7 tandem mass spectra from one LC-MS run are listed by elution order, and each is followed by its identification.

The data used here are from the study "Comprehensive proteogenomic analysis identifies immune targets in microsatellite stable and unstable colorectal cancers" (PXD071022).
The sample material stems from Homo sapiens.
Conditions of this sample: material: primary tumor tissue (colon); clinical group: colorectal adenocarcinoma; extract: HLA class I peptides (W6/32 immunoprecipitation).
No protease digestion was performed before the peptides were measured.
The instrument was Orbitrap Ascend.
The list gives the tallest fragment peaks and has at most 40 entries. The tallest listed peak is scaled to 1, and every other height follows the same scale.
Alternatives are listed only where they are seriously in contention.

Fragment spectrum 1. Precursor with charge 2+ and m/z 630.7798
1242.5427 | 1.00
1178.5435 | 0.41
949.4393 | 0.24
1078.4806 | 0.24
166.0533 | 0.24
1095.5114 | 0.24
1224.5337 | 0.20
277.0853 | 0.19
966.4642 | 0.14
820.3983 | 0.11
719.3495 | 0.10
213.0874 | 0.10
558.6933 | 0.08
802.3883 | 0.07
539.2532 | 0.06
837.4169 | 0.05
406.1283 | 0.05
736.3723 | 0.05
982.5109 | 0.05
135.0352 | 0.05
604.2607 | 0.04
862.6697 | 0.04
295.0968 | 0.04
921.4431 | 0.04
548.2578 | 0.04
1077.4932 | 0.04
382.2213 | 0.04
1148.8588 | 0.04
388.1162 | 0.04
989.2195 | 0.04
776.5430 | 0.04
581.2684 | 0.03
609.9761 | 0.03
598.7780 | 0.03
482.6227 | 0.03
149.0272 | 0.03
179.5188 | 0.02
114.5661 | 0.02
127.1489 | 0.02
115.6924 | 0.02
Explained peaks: y1 166.0533, y2-H2O 277.0853, y2 295.0968, b3 382.2213, y3-H2O 406.1283, b9-H2O^2+ 539.2532, b9^2+ 548.2578, p-CH4SO^2+ 598.7780, b6-NH3 719.3495, b6 736.3723, b7-NH3 820.3983, b7 837.4169, b8-NH3 949.4393, b8 966.4642, b9-H2O 1077.4932, b9-NH3 1078.4806, b9 1095.5114
Best candidate: QPRPQETEEM(ox)
Probability: 0.99
Molecular formula: C50H81N15O21S
Share of listed intensity explained: 44%
Backbone bonds with an ion: 5 of 9
Species: Homo sapiens
Residues whose order the peaks leave open: Q1-R3, P4-E6

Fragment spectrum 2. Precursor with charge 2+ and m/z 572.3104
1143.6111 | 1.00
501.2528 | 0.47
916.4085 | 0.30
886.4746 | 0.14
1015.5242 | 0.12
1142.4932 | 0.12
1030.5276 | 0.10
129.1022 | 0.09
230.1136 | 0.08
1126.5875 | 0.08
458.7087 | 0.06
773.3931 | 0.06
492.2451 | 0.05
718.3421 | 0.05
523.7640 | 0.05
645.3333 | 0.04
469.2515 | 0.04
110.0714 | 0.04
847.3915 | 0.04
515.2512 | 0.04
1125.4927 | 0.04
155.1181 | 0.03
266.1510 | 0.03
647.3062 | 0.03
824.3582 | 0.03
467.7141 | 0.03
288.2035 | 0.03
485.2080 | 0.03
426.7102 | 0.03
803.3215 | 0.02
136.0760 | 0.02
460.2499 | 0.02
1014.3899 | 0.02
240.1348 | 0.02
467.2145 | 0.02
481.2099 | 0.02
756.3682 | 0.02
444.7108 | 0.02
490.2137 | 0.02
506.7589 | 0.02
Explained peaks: b2-H2O 240.1348, y5^2+ 266.1510, y2 288.2035, y4 460.2499, b9^2+ 506.7589, y6 645.3333, y7-NH3 756.3682, y7 773.3931, y8 886.4746, y9 1015.5242, p 1143.6111
Best candidate: KELQNAGDRL
Probability: 0.90
Molecular formula: C47H82N16O17
Share of listed intensity explained: 43%
Backbone bonds with an ion: 8 of 9
Species: Homo sapiens
Residues whose order the peaks leave open: G7-D8

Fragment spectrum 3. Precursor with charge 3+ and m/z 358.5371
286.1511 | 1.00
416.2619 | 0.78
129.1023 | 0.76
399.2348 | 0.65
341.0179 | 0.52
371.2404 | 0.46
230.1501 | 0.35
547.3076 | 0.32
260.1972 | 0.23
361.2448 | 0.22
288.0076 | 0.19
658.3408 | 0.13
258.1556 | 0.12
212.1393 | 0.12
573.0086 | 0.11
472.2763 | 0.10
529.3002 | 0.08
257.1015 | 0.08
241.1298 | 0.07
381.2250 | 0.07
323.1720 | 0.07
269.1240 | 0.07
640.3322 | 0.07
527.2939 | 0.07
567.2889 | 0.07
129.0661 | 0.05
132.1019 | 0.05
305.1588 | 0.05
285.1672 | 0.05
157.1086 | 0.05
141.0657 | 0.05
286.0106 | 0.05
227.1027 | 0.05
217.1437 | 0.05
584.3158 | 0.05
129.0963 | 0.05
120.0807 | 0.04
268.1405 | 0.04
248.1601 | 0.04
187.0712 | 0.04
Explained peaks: y1 132.1019, internal-GE 187.0712, internal-TK-H2O 212.1393, internal-TK 230.1501, a2 258.1556, y2 260.1972, b2-H2O 268.1405, b2-NH3 269.1240, b2 286.1511, y3 361.2448, a3 371.2404, b3-H2O 381.2250, b3 399.2348, y4-H2O 472.2763, b4 527.2939, y5-H2O 529.3002, y5 547.3076, b5-NH3 567.2889, b5 584.3158, y6-NH3 658.3408
Best candidate: RELQGETKL
Probability: 0.99
Molecular formula: C45H80N14O16
Share of listed intensity explained: 57%
Backbone bonds with an ion: 7 of 8
Species: Homo sapiens
Residues whose order the peaks leave open: R1-E2

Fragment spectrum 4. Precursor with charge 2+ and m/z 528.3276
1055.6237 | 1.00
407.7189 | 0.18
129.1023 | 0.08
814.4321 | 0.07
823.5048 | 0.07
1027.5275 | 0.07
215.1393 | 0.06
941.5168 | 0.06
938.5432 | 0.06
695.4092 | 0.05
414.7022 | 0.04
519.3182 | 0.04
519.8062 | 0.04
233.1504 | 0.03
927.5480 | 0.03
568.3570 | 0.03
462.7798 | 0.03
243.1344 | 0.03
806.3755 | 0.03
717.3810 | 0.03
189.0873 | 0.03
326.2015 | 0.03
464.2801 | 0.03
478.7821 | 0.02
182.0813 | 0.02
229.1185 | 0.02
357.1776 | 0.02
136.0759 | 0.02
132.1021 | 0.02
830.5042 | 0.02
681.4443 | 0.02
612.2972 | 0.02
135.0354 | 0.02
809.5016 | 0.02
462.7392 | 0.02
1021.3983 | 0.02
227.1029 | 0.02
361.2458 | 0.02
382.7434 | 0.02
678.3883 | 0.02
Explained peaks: y1 132.1021, y2-H2O 215.1393, y2 233.1504, y3 361.2458, b8^2+ 462.7798, y8^2+ 464.2801, p-H2O^2+ 519.3182, b6-NH3 678.3883, b6 695.4092, b7 823.5048, y7 830.5042, y8 927.5480
Best candidate: KPIEVQKTL
Probability: 0.95
Molecular formula: C48H86N12O14
Share of listed intensity explained: 17%
Backbone bonds with an ion: 5 of 8
Species: Homo sapiens
Residues whose order the peaks leave open: I3-Q6

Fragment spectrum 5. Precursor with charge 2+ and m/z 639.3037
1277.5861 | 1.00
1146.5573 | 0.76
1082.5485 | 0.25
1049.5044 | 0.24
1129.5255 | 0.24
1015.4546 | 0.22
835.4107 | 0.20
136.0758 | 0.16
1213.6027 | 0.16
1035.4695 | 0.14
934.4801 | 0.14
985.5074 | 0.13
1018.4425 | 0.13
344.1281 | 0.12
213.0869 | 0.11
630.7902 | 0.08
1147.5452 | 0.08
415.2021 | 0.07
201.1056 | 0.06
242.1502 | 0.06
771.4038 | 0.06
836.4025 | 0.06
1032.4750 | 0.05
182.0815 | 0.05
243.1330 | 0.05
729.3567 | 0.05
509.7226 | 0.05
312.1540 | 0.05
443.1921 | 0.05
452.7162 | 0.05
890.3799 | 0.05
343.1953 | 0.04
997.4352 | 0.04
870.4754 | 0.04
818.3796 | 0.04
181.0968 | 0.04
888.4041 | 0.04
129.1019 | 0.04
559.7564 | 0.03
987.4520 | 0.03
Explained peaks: a2 201.1056, internal-PD 213.0869, y2-H2O 242.1502, y2-NH3 243.1330, internal-PDV 312.1540, b3 344.1281, a4 415.2021, b4 443.1921, b9^2+ 509.7226, p-NH3^2+ 630.7902, y7-NH3 818.3796, y7 835.4107, y8-CH4SO 870.4754, b8 890.3799, y8 934.4801, y9-CH4SO 985.5074, b9 1018.4425, y9-NH3 1032.4750, y9 1049.5044, y10-NH3 1129.5255, y10 1146.5573
Best candidate: MPDVGRSM(ox)QQL
Probability: 0.99
Molecular formula: C51H88N16O18S2
Share of listed intensity explained: 52%
Backbone bonds with an ion: 6 of 10
Species: Homo sapiens
Residues whose order the peaks leave open: G5-M8, Q10-L11

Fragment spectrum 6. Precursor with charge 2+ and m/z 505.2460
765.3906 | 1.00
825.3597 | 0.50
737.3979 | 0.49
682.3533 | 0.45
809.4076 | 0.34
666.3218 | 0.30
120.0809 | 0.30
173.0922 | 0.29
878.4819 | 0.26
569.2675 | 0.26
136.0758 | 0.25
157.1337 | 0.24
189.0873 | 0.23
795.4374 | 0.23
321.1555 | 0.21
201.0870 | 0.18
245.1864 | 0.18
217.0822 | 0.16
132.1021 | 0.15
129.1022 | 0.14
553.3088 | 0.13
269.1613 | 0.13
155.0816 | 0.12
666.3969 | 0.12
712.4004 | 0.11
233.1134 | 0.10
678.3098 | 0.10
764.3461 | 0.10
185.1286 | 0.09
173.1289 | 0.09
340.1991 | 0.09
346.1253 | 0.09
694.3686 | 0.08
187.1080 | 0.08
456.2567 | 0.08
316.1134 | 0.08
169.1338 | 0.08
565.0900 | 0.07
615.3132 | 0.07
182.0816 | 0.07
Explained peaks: F immonium 120.0809, y1 132.1021, a2 173.0922, b2 201.0870, b3 316.1134, y7 809.4076
Best candidate: AEDASKFEL
Probability: 0.90
Molecular formula: C44H68N10O17
Share of listed intensity explained: 17%
Backbone bonds with an ion: 3 of 8
Species: Homo sapiens
Residues whose order the peaks leave open: A1-E2, A4-E8

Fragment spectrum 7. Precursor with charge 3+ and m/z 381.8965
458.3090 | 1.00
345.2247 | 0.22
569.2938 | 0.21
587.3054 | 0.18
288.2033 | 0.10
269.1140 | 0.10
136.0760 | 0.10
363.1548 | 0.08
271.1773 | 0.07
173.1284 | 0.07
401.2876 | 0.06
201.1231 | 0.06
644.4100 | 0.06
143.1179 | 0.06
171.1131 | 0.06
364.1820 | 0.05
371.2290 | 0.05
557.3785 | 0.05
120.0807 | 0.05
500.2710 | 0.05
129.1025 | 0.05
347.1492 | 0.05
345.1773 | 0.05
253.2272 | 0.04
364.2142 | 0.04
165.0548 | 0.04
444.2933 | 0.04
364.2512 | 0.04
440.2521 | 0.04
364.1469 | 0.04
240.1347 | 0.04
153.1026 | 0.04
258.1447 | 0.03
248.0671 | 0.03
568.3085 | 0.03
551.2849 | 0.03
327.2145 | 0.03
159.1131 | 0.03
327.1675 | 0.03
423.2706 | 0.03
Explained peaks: internal-GI-CO 143.1179, internal-GI 171.1131, b2-H2O 240.1347, b2 258.1447, y2-NH3 271.1773, y2 288.2033, internal-GIR 327.2145, b3 371.2290, y3 401.2876, y4 458.3090, b4 500.2710, y5 557.3785, b5-H2O 569.2938, b5 587.3054, y6 644.4100
Best candidate: KELESVGIRL
Probability: 0.99
Molecular formula: C50H90N14O16
Share of listed intensity explained: 60%
Backbone bonds with an ion: 7 of 9
Species: Homo sapiens
Residues whose order the peaks leave open: K1-E2, R9-L10